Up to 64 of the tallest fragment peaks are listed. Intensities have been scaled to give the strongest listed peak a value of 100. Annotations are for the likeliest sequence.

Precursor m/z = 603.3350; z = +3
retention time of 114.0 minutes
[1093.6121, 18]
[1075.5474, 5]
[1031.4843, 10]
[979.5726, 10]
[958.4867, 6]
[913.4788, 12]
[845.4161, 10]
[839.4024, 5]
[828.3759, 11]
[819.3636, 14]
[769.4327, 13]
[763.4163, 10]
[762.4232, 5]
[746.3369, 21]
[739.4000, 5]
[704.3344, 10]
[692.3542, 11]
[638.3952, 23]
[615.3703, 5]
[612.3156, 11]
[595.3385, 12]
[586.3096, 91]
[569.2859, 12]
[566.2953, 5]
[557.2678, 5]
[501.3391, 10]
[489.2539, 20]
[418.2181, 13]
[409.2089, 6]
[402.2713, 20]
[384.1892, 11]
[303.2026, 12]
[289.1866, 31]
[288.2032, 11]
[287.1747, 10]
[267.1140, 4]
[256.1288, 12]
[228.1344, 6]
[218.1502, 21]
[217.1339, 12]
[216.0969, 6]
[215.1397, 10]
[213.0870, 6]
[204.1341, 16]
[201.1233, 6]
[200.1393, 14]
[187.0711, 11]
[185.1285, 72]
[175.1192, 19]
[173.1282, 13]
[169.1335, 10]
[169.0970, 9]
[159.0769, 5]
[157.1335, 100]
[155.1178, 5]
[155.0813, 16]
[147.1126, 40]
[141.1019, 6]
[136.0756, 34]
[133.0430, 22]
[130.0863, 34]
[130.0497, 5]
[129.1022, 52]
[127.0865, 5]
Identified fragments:
y1 +K	147.1126
y2 +A	218.1502
y3 +A	289.1866
y4 +I	402.2713
y5 +V	501.3391
y6 +H	638.3952
y7 +M	769.4327
y9 +PL	979.5726
y11 +GG	1093.6121
b2 +AI	185.1285
y1-H2O	129.1022
y1-NH3	130.0863
y2-H2O	200.1393
y2-NH3	201.1233
a2	157.1335
internal PGT	256.1288
internal PGTQ	384.1892
Match: AIFPGTQGGPLMHVIAAK
Certainty: 0.99
PTMs: none; Theoretical neutral mass: 1806.9815 Da; Matched intensity: 46%; Cleavages seen: 10 of 17; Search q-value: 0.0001

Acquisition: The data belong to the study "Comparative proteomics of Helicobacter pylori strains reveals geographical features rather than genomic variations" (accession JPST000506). Sample details: organism: Helicobacter pylori. Proteins were subjected to digestion with trypsin.